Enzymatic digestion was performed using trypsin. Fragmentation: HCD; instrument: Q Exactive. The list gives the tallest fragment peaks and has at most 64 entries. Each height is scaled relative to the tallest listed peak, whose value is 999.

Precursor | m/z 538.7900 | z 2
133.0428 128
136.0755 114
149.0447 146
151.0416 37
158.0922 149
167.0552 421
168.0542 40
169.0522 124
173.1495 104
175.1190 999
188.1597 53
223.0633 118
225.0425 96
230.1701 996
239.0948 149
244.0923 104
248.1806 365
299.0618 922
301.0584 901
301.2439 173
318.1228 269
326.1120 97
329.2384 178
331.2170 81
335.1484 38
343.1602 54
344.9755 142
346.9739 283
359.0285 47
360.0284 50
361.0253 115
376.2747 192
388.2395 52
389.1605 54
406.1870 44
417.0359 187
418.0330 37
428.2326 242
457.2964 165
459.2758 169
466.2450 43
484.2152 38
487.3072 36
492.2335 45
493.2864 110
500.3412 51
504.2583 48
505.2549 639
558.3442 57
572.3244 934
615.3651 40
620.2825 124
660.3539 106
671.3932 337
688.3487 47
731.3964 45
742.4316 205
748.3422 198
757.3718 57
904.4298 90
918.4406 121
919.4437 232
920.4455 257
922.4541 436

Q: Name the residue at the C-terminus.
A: Residue: arginine (R).

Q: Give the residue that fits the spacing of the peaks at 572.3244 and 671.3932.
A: Taking the difference yields 99.0688, in agreement with valine (V), residue mass 99.0684.

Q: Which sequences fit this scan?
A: [TMT6plex]-VQDVAC[Carbamidomethyl]R (confidence 0.99)

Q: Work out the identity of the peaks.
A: [(175.1190, "y1"), (335.1484, "y2"), (406.1870, "y3"), (505.2549, "y4"), (620.2825, "y5"), (748.3422, "y6"), (329.2384, "b1"), (457.2964, "b2"), (572.3244, "b3"), (671.3932, "b4"), (742.4316, "b5"), (158.0922, "y1-NH3"), (318.1228, "y2-NH3"), (389.1605, "y3-NH3"), (301.2439, "a1"), (343.1602, "internal QDV"), (133.0428, "imm(C(cam))"), (230.1701, "tag ion")]

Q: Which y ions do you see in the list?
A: y1, y2, y3, y4, y5 and y6.

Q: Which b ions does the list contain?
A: b1, b2, b3, b4 and b5.